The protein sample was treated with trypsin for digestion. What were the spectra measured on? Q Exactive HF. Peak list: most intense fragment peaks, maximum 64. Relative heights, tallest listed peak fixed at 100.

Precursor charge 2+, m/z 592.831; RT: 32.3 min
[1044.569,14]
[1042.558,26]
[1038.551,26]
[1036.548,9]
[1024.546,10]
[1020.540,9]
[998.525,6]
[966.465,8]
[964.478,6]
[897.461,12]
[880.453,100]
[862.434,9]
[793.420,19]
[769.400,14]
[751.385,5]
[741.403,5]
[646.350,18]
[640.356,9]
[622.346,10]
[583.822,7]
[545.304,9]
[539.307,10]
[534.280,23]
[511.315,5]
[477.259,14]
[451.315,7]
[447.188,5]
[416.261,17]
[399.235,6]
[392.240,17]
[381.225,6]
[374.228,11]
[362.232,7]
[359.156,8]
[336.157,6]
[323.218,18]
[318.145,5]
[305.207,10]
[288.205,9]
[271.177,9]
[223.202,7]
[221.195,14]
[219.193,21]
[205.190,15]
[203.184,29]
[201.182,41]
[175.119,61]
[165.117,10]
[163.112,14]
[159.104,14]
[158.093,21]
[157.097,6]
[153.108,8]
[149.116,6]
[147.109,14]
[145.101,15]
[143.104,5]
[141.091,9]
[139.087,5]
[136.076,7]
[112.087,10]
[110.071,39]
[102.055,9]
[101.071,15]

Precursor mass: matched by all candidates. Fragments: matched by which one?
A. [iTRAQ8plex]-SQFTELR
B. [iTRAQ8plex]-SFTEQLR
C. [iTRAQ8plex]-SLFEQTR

B fits best.

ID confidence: secure
Annotation:
mz,ion
175.119,y1
158.093,y1-NH3
793.420,y6
646.350,y5
416.261,y3
392.240,b1
101.071,Imm-Q
769.400,b4
897.461,b5
622.346,b3-H2O
112.087,Imm-R-NH3
539.307,b2
102.055,Imm-E
271.177,y2-NH3
640.356,b3
545.304,y4
288.205,y2
359.156,internal TEQ
583.822,prec-H2O++
399.235,y3-NH3
511.315,a2
741.403,a4
751.385,b4-H2O